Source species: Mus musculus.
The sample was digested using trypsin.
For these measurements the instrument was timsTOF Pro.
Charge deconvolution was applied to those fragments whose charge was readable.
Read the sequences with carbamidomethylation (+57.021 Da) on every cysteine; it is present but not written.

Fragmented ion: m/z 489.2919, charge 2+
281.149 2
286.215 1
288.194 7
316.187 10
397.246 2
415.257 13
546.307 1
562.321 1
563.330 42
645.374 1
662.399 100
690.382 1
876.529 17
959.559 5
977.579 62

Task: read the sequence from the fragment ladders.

The precursor is at m/z 489.2919, its charge is 2+, and its neutral mass is 976.569 Da.

Take water plus a proton (19.018) as the start and read the y series from the C-terminus:
y ion 563.330: +544.312 = an unresolved gap
y ion 662.399: +99.069 = V
y ion 876.529: +214.130 = a gap (could be L/I + T, in either order)
Whole peptide (MH+) minus the last y ion: 101.05 = T

Reading the b ions from the N-terminus, with a proton (1.007) as the start:
b ion 316.187: +315.180 = an unresolved gap
b ion 415.257: +99.070 = V
b ion 562.321: +147.064 = F
b ion 690.382: +128.061 = Q
Remaining mass between the last b ion and MH+ - H2O: 269.18 = a gap (could be L/I + R, in either order)

Combined: T[214.130 Da]VFQ[269.18 Da]. These steps give only the mass of each gap.

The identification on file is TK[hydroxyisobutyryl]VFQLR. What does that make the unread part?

214.130 = K[hydroxyisobutyryl] (calculated 214.132)
269.18 = LR (calculated 269.185)
The whole peptide comes to 976.571 Da, against 976.569 measured.

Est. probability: 90%
Annotation: a2+ = 288.194; b2+ = 316.187; b3-H2O+ = 397.246; b3+ = 415.257; y4-NH3+ = 546.307; b4+ = 562.321; y4+ = 563.330; y5-NH3+ = 645.374; y5+ = 662.399; b5+ = 690.382; y6+ = 876.529; precursor+ = 977.579